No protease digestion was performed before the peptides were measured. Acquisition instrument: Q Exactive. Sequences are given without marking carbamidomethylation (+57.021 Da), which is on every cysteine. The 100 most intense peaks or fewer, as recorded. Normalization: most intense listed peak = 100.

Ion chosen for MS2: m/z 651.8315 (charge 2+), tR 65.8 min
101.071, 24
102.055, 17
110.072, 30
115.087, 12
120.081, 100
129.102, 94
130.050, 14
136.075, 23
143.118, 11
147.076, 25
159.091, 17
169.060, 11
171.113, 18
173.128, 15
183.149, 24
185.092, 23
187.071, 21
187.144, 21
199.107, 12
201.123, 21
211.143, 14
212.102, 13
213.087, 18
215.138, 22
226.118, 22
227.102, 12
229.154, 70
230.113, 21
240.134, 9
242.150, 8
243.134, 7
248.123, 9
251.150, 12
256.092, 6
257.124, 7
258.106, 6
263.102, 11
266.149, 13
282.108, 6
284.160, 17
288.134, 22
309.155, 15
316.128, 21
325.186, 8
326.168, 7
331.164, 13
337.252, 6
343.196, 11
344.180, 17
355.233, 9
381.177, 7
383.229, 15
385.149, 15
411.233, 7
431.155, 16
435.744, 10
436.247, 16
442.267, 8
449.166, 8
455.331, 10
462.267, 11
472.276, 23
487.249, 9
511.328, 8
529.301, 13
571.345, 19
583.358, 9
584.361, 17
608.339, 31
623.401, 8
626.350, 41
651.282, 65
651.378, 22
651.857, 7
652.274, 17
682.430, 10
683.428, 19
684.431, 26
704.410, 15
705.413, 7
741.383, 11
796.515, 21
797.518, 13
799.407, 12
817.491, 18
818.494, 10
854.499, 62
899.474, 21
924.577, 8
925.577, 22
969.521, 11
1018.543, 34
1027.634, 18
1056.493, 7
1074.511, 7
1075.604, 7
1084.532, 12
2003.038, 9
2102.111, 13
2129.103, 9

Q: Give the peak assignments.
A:
mz,ion
102.055,a1
120.081,Imm-F
169.060,b2-18
187.071,b2
211.143,y2-18
229.154,y2
266.149,internal-PSV-18
284.160,internal-PSV
316.128,b3-18
326.168,y3-18
343.196,internal-VKD
344.180,y3
383.229,internal-PSVV
431.155,b4-18
442.267,internal-VVKD
449.166,b4
472.276,y4
571.345,y5
626.350,internal-PSVVKD
854.499,y8
969.521,y9
1056.493,b10-18
1074.511,b10

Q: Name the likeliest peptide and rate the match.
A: EGFDPSVVKDPL
Est. probability: 99%

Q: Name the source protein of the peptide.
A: Long-chain fatty acid transport protein 4 (Slc27a4, Q91VE0), residues 604 to 615.

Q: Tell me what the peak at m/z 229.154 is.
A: The peak at m/z 229.154 is y2: the last 2 residues (PL), charge 1+.